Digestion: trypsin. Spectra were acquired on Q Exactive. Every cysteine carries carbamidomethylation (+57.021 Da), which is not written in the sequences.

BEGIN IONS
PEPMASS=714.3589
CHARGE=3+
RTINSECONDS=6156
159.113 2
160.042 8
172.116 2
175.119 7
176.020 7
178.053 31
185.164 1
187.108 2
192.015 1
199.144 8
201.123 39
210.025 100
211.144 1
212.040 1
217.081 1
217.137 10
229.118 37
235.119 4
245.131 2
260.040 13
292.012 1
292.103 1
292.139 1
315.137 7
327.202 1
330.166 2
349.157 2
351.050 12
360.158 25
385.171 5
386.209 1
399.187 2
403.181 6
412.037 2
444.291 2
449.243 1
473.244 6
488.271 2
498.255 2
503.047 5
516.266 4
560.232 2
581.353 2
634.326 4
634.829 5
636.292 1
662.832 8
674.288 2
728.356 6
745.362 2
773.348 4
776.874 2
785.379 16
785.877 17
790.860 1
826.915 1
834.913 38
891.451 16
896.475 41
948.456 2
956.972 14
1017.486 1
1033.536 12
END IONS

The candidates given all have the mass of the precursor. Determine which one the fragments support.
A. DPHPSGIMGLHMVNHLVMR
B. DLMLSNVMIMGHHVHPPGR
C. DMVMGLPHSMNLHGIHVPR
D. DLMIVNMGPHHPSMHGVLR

It's D: DLMIVNMGPHHPSMHGVLR. Totals of matched b and y ions: 2 for A, 7 for B, 1 for C and 15 for D.

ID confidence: almost certain
Marked peaks: 175.119 y1; 201.123 a2; 217.137 internal LM-CO; 229.118 b2; 235.119 internal PH; 245.131 internal LM; 292.139 internal GPH; 327.202 internal IVN; 360.158 b3; 444.291 y4; 473.244 b4; 581.353 y5; 634.326 y11++; 634.829 y11++ iso1; 662.832 y12++; 728.356 y13++; 776.874 y14-NH3++; 785.379 y14++; 785.877 y14++ iso1; 834.913 y15++; 891.451 y16++; 896.475 y8; 948.456 y17-NH3++; 956.972 y17++; 1033.536 y9